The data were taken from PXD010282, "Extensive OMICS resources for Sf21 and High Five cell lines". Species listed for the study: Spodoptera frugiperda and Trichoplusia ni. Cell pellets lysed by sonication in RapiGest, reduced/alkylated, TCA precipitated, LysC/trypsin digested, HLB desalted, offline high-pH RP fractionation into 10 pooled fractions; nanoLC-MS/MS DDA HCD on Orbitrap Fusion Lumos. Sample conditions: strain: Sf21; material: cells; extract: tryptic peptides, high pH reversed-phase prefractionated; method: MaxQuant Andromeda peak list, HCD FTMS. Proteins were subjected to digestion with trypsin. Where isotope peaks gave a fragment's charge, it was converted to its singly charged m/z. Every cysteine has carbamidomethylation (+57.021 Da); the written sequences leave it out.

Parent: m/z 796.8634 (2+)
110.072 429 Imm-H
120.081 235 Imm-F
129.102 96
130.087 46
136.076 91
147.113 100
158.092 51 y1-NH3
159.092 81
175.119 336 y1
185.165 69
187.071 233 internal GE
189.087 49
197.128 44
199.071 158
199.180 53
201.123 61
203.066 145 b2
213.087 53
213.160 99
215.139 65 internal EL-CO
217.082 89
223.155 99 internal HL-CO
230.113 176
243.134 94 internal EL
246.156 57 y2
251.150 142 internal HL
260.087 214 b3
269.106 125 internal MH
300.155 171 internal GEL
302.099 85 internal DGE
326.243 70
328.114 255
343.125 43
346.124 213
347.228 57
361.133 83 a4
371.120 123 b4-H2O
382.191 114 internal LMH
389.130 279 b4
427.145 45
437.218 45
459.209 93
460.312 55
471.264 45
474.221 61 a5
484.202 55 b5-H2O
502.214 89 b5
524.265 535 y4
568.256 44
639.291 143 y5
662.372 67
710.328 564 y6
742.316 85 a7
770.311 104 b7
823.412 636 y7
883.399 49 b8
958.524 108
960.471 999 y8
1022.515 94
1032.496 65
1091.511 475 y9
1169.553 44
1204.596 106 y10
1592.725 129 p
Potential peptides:
* SDGELMHLADFMAR (almost certain, 99%)
PTMs: none
Elemental formula: C67H105N19O22S2
Backbone bonds with an ion: 11 of 13
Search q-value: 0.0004
Order not shown by the fragments: S1-D2, F11-M12